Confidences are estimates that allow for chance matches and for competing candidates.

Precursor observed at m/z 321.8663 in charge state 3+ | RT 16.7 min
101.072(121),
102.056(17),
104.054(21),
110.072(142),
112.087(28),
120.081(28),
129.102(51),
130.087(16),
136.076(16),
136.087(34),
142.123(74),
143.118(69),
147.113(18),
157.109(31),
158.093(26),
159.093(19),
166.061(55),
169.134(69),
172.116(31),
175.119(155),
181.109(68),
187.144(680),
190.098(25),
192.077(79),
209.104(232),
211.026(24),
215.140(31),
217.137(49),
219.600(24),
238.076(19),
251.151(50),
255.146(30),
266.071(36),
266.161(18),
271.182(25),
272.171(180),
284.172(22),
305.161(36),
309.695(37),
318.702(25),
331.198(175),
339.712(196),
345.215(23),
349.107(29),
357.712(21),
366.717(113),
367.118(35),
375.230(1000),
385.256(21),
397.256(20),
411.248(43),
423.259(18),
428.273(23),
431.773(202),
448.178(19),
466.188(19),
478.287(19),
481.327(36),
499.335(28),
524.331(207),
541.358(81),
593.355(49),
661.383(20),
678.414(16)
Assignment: TIAHLRPR [very high]
Molecular formula: C42H74N16O10 | Precursor error: -0.3 ppm | Explained intensity: 74% | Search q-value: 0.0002 | Organism: Clostridioides difficile | Observed mass: 962.577 Da | Order taken from the database: none
Labelled peaks: imm. H 110.072, imm. R-NH3 112.087, y1-H2O 157.109, y1-NH3 158.093, y1 175.119, internal AH-CO 181.109, a2 187.144, internal AH 209.104, b2 215.140, internal HL 251.151, y2-NH3 255.146, y4++ 271.182, y2 272.171, y5-NH3++ 331.198, y5++ 339.712, y6-NH3++ 366.717, y6++ 375.230, y3-NH3 411.248, y7-NH3++ 423.259, y3 428.273, y7++ 431.773, internal AHLR 478.287, y4-NH3 524.331, y4 541.358, y5-NH3 661.383, y5 678.414

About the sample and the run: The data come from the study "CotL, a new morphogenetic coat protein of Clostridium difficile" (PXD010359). Material from Clostridioides difficile 630 was analysed. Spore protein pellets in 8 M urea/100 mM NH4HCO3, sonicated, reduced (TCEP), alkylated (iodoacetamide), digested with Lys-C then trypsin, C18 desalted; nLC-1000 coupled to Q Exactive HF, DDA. Proteolytic enzyme: trypsin. Data were collected with HCD fragmentation on Q Exactive HF.